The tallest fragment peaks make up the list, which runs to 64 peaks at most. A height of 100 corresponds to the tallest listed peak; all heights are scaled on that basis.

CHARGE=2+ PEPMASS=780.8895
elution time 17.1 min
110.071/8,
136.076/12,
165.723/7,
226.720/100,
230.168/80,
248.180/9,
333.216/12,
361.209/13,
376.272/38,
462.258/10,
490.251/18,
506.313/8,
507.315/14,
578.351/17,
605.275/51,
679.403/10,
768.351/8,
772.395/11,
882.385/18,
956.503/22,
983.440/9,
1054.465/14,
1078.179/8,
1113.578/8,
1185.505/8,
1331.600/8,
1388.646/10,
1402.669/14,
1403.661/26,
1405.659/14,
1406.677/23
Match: [TMT6plex]-MEDYNTAMK[TMT6plex], probability 99%
PTMs: a TMT 6/10/11-plex tag on the N-terminus and a TMT 6/10/11-plex tag on K9; Elemental formula: C61[13C]8H111N13[15N]2O21S2; Calculated monoisotopic mass: 1559.7729 Da; Share of listed intensity explained: 58%; Cleavages seen: 8 of 8; Observed mass: 1559.764 Da
Assignments: 136.076 (imm(Y)) | 230.168 (whole tag) | 333.216 (a1) | 361.209 (b1) | 376.272 (y1) | 462.258 (a2) | 490.251 (b2) | 507.315 (y2) | 578.351 (y3) | 605.275 (b3) | 679.403 (y4) | 768.351 (b4) | 882.385 (b5) | 956.503 (y6) | 983.440 (b6) | 1054.465 (b7) | 1185.505 (b8)

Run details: This sample is of Arabidopsis thaliana origin. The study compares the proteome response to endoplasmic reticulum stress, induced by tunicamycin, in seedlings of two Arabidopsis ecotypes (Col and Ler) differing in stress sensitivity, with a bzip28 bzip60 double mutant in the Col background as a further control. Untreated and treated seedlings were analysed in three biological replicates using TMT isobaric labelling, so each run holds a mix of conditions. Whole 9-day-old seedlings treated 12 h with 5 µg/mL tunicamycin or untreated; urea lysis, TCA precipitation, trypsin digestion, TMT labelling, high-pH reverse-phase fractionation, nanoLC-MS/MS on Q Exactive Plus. Digestion enzyme: trypsin. Fragmented using HCD.